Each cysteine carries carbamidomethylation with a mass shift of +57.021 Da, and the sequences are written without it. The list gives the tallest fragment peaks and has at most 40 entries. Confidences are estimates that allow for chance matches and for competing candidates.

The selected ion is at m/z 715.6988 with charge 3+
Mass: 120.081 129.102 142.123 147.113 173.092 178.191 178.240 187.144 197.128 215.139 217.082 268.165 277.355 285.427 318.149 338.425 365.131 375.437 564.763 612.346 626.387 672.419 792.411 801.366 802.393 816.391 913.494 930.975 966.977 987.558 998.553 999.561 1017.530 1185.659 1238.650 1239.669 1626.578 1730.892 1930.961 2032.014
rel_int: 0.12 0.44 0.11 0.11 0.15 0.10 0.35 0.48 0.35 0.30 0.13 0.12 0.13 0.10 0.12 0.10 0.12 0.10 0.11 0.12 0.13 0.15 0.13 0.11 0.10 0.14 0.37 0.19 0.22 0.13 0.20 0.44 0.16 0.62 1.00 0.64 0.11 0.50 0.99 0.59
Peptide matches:
- ITAEFGCKPVEGMLSHQLK	highly likely, 90%
Modifications: only the fixed ones; Chemical formula: C94H153N25O28S2; Theoretical neutral mass: 2144.0758 Da; Precursor error: -0.6 ppm; Intensity explained: 57%; Bonds covered: 8 of 18; Source protein: Proliferation-associated protein 2G4 (LOC113500761, A0A7E5W9Y2); Measured neutral mass: 2144.075 Da
Identified fragments: 147.113 -> y1, 612.346 -> y5, 913.494 -> y8, 1238.650 -> y11, 792.411 -> y14++, 1730.892 -> y15, 1930.961 -> y17, 2032.014 -> y18, 215.139 -> b2, 129.102 -> y1-H2O, 197.128 -> b2-H2O, 268.165 -> b3-H2O, 802.393 -> b15-NH3++, 187.144 -> a2, 173.092 -> int TA, 365.131 -> int FGC, 120.081 -> imm. F

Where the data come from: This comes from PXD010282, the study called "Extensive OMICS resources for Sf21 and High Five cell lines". Species in the dataset: Spodoptera frugiperda and Trichoplusia ni. Digest: trypsin. Processing: isotope clusters collapsed and converted to charge 1; other peaks left as measured.